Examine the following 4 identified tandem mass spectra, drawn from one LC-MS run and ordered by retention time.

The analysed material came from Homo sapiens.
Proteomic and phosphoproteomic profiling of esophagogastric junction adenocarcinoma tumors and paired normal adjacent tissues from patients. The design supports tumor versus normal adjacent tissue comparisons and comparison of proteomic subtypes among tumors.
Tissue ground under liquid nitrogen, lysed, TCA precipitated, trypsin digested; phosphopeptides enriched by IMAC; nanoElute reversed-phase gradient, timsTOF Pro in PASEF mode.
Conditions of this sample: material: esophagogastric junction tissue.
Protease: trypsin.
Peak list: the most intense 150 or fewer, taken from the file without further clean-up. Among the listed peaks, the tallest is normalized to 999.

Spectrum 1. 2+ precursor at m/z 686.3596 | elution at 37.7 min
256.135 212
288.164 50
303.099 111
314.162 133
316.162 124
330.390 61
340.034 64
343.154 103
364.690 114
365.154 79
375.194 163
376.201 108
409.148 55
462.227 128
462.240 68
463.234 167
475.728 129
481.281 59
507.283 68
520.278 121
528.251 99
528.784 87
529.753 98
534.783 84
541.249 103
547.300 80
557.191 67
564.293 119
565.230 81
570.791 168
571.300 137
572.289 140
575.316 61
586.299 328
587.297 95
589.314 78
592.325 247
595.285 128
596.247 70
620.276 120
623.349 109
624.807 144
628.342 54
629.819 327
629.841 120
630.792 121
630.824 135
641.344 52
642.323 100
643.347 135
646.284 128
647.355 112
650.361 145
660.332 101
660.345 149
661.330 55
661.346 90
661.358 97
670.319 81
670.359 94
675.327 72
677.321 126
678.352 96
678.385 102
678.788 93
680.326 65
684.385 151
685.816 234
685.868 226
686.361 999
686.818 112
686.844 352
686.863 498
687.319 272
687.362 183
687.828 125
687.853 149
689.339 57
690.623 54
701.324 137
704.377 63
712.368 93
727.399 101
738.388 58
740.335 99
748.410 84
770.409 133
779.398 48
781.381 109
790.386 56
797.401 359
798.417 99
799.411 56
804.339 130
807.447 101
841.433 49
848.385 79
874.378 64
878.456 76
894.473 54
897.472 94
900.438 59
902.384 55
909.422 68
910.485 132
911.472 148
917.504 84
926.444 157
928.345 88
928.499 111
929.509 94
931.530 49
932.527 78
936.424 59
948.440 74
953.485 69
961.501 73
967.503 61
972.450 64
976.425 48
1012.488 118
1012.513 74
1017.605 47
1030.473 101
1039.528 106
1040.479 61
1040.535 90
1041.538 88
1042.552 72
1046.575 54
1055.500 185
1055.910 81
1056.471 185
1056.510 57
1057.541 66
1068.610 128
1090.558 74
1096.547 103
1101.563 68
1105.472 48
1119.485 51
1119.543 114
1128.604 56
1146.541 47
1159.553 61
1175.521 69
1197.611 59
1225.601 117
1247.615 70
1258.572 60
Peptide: LSNFLHAQQWK
Match confidence: confident, 99%
PTMs: none
Calculated mass: 1370.7095 Da
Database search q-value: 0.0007
Species: Homo sapiens
Residues the ladder does not order: none
Assignments:
316.162 → y2-17
462.240 → b4
520.278 → b9^2
571.300 → y4-18
572.289 → y4-17
575.316 → b5
586.299 → y9^2
589.314 → y4
629.819 → y10^2
660.345 → y5
661.346 → y5 13C
686.361 → precursor^2
686.863 → precursor^2 13C
687.362 → precursor^2 13C2
712.368 → b6
797.401 → y6
910.485 → y7
911.472 → b8
1039.528 → b9
1040.535 → b9 13C
1041.538 → b9 13C2
1057.541 → y8
1197.611 → a10
1225.601 → b10

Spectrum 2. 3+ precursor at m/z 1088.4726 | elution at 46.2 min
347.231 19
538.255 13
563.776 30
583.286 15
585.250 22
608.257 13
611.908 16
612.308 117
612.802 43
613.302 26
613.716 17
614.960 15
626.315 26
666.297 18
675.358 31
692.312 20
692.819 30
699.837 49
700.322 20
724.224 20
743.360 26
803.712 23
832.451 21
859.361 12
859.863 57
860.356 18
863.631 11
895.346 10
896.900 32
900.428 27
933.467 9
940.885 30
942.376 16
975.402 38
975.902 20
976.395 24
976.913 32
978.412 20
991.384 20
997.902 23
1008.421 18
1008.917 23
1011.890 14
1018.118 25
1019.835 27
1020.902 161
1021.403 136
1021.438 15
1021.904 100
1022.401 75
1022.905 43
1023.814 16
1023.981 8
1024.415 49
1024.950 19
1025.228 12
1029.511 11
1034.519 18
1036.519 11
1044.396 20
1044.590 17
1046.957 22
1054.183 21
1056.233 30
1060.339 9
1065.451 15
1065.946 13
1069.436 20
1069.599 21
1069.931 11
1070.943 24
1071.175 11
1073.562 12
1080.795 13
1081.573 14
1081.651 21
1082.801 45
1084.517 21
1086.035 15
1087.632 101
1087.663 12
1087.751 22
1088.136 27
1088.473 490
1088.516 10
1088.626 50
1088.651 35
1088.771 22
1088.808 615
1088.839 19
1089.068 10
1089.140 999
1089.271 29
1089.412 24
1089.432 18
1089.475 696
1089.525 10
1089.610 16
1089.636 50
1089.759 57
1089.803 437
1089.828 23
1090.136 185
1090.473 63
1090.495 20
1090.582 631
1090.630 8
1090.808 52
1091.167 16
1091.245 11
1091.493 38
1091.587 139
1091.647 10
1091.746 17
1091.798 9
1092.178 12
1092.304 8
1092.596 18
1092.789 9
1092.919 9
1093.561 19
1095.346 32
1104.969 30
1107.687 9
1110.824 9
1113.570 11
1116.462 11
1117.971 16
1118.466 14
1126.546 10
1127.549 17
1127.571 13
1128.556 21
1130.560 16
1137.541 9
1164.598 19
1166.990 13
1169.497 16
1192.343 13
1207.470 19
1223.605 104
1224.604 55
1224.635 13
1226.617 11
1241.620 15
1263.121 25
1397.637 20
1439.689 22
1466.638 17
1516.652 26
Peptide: TLTHEHLAMTFDC(cam)C(cam)YC(cam)PPPPC(cam)QEAISK
Match confidence: probable, 90%
PTMs: carbamidomethylation on C13, carbamidomethylation on C14, carbamidomethylation on C16 and carbamidomethylation on C21
Calculated mass: 3262.4014 Da
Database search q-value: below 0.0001
Species: Homo sapiens
Residues the ladder does not order: T1-M9, T10-F11, P19-C21, Q22-A24, I25-K27
Assignments:
347.231 → y3
563.776 → y10^2
612.308 → y11^2
675.358 → y6
692.312 → y12^2
692.819 → y12^2 13C
859.361 → b14^2
940.885 → b15^2
991.384 → y16^2
1011.890 → b16-18^2
1020.902 → b16^2
1021.403 → b16^2 13C
1021.904 → b16^2 13C2
1022.401 → b16^2 13C3
1029.511 → y9
1034.519 → b9
1069.436 → b17^2
1069.931 → b17^2 13C
1082.801 → precursor-17^3
1088.473 → precursor^3
1117.971 → b18^2
1118.466 → b18^2 13C
1126.546 → y10
1207.470 → y20-18^2
1223.605 → y11
1224.604 → y11 13C
1397.637 → b12
1516.652 → y25-17^2

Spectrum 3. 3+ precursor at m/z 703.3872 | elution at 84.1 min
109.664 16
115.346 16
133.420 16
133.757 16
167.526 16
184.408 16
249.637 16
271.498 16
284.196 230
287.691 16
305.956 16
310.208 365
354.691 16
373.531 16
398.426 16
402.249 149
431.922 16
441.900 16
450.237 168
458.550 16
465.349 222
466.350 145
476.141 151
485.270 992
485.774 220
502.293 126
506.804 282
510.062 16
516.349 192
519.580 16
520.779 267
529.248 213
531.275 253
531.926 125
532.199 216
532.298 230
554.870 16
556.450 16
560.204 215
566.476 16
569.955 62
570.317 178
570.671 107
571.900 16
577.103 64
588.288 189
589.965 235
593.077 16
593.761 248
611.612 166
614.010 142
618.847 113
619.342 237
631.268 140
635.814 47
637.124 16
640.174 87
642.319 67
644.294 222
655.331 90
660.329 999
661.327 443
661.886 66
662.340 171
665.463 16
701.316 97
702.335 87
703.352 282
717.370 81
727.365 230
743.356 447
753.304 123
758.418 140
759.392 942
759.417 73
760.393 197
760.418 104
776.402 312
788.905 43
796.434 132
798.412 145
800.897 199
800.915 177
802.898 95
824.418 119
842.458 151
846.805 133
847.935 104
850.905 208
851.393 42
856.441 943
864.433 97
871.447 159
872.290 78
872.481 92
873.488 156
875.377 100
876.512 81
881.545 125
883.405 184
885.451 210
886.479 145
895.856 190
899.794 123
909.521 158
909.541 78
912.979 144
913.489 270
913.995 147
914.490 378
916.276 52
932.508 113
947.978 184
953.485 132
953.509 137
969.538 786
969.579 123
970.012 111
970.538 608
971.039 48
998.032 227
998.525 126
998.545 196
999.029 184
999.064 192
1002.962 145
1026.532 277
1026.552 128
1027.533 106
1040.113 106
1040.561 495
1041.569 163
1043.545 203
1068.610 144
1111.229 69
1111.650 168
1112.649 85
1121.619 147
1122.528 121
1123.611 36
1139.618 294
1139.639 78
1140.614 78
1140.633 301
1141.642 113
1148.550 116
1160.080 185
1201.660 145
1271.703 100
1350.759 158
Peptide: LGLILFDHMVPLVEEINR
Match confidence: confident, 99%
PTMs: none
Calculated mass: 2107.1500 Da
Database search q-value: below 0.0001
Species: Homo sapiens
Residues the ladder does not order: G2-L3, L5-H8, I16-R18
Assignments:
284.196 → b3
402.249 → y3
485.270 → y8^2
485.774 → y8^2 13C
520.779 → b9^2
570.317 → b10^2
618.847 → b11^2
642.319 → y5-18
660.329 → y5
661.327 → y5 13C
717.370 → y12-18^2
759.392 → y6
760.393 → y6 13C
847.935 → y14-17^2
856.441 → y14^2
872.481 → y7
909.521 → b8
912.979 → y15^2
969.538 → y8
970.538 → y8 13C
998.032 → y17^2
998.525 → y17^2 13C
999.029 → y17^2 13C2
1040.561 → b9
1041.569 → b9 13C
1068.610 → y9
1121.619 → b10-18
1139.618 → b10
1140.614 → b10 13C

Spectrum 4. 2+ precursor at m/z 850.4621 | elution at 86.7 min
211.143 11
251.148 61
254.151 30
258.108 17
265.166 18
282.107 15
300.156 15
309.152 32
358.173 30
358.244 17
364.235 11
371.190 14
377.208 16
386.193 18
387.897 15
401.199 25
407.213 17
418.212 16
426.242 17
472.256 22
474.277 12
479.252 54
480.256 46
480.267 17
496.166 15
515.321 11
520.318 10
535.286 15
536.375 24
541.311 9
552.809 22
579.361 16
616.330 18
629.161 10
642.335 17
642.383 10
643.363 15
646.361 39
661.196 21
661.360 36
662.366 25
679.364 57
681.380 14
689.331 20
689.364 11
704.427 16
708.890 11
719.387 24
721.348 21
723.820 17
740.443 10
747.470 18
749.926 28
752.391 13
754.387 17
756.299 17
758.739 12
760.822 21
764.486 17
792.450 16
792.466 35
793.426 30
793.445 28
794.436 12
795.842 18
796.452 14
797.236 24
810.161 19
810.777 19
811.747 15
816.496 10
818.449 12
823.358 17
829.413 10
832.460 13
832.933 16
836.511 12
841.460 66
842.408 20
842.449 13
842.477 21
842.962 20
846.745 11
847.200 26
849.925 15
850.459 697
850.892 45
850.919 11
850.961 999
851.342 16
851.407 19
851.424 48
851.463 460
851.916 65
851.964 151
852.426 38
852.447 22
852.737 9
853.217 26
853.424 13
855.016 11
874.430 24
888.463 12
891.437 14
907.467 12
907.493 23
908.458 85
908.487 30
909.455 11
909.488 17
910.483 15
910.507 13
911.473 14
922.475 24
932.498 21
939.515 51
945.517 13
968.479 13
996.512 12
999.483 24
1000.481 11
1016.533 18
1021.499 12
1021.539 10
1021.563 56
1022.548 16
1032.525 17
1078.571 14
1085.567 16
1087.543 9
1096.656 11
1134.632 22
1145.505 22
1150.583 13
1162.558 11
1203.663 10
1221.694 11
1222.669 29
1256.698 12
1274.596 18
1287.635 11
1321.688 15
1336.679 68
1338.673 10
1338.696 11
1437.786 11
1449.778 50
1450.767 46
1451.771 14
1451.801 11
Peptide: HLIDSLIDFLNFPR
Match confidence: confident, 99%
PTMs: none
Calculated mass: 1698.9093 Da
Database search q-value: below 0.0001
Species: Homo sapiens
Residues the ladder does not order: H1-L2, L10-R14
Assignments:
251.148 → b2
364.235 → b3
472.256 → int LNFP
479.252 → b4
646.361 → y5
661.360 → b6-18
662.366 → b6-18 13C
679.364 → b6
754.387 → b13-18^2
792.466 → b7
793.426 → y6
794.436 → y6 13C
841.460 → precursor-18^2
850.459 → precursor^2
850.961 → precursor^2 13C
891.437 → y7-17
907.493 → b8
908.458 → y7
909.455 → y7 13C
1021.563 → y8
1134.632 → y9
1203.663 → y10-18
1336.679 → y11
1449.778 → y12